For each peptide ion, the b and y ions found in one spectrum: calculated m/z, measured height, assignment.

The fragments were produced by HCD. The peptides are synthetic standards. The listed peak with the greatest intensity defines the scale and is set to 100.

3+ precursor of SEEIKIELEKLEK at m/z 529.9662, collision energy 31
147.113 14 y1
217.082 61 b2
259.171 2 y4²⁺
276.155 6 y2
346.124 17 b3
380.234 7 y6²⁺
389.239 7 y3
415.219 2 b7²⁺
444.755 2 y7²⁺
459.209 5 b4
501.298 11 y8²⁺
517.334 11 y4
565.345 40 y9²⁺
587.304 1 b5
621.887 43 y10²⁺
646.377 14 y5
656.872 2 b11²⁺
686.408 100 y11²⁺
700.388 4 b6
721.393 5 b12²⁺
750.930 21 y12²⁺
759.461 12 y6
829.430 7 b7
888.504 17 y7
942.514 1 b8
1001.588 19 y8
1071.557 2 b9
1129.683 5 y9

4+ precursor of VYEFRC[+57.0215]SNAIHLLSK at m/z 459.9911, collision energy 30
147.113 39 y1
234.145 44 y2
263.139 16 b2
299.190 45 y5²⁺
347.229 32 y3
355.732 13 y6²⁺
391.250 10 y7²⁺
448.272 3 y8²⁺
460.313 56 y4
482.594 20 y12³⁺
525.608 76 y13³⁺
579.963 83 y14³⁺
597.372 100 y5
649.854 3 y11²⁺
710.456 23 y6
723.388 54 y12²⁺
781.493 15 y7
787.909 36 y13²⁺

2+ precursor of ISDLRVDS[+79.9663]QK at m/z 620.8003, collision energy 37
147.113 100 y1
201.123 56 b2
275.171 12 y2
316.150 34 b3
463.229 8 y7²⁺
585.336 46 b5
684.404 12 b6
799.431 70 b7

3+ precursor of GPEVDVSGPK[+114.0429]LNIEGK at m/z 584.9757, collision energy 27
147.113 11 y1
155.081 63 b2
204.134 45 y2
284.124 73 b3
333.177 21 y3
383.193 25 b4
446.261 15 y4
498.219 17 b5
506.793 99 y8²⁺
535.304 81 y9²⁺
540.770 4 b10²⁺
560.304 54 y5
578.820 92 y10²⁺
597.288 16 b6
628.354 39 y11²⁺
673.388 51 y6
684.320 6 b7
685.867 83 y12²⁺
735.402 100 y13²⁺
741.341 6 b8
799.923 85 y14²⁺
915.526 14 y7
1012.579 23 y8
1069.600 35 y9
1156.632 35 y10

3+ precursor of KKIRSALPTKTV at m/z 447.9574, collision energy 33
118.086 9 y1
129.102 100 b2²⁺
219.134 35 y2
257.197 3 b2
273.168 9 y5²⁺
342.729 3 b6²⁺
347.229 6 y3
399.271 20 b7²⁺
447.798 12 b8²⁺
498.322 27 b9²⁺
543.338 9 y10²⁺
545.329 16 y5
562.369 13 b10²⁺
607.385 14 y11²⁺
612.893 6 b11²⁺
684.452 3 b6
797.536 16 b7
995.636 6 b9

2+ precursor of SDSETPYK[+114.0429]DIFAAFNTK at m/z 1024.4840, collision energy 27
147.113 2 y1
203.066 3 b2
248.160 5 y2
290.098 4 b3
362.203 11 y3
419.141 7 b4
509.272 14 y4
520.189 15 b5
580.309 15 y5
634.835 1 y10²⁺
651.346 14 y6
716.367 5 y11²⁺
764.893 100 y12²⁺
780.305 3 b7
798.414 18 y7
815.417 35 y13²⁺
879.938 2 y14²⁺
911.499 9 y8
923.455 11 y15²⁺
980.968 1 y16²⁺
1022.443 5 b8
1026.526 23 y9
1137.469 4 b9
1250.554 4 b10
1268.663 14 y10
1397.622 3 b11
1431.727 6 y11
1468.659 3 b12
1528.779 48 y12
1539.696 3 b13
1629.827 5 y13

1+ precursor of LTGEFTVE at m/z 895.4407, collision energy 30
148.060 13 y1
215.139 76 b2
247.129 63 y2
272.160 20 b3
401.203 100 b4
495.245 30 y4
548.271 35 b5
649.319 33 b6
748.388 20 b7